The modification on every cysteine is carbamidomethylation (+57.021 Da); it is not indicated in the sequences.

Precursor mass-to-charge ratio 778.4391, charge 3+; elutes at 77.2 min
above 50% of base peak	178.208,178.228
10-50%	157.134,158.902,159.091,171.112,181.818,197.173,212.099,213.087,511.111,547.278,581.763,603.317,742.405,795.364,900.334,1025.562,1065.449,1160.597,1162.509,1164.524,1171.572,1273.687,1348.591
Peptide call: VAIK(gg)ANIVHLMLSSPEQIQK
Posterior probability: 90%
Alternatives: none found
Elemental formula: C103H177N29O30S; Calculated mass: 2332.2937 Da; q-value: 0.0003; Protein: Exportin-2 (CSE1L, P55060); Neutral mass: 2332.295 Da
Labelled peaks:
m/z 742.405: y6
m/z 1160.597: y10
m/z 1273.687: y11 +L
m/z 1025.562: y17^2
m/z 171.112: b2 +VA

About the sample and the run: Material from Homo sapiens was analysed. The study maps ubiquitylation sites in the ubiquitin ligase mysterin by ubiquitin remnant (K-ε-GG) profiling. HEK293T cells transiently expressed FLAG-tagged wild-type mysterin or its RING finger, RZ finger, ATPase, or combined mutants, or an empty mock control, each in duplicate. Experimental condition: strain: HEK293T; material: cells; genotype: mysterin ATPase mutant (K2426A/K2775A) overexpression; extract: K-ε-GG ubiquitin remnant peptide enrichment. Proteolytic enzyme: trypsin. Instrument: Orbitrap Fusion Lumos (fragmentation by HCD).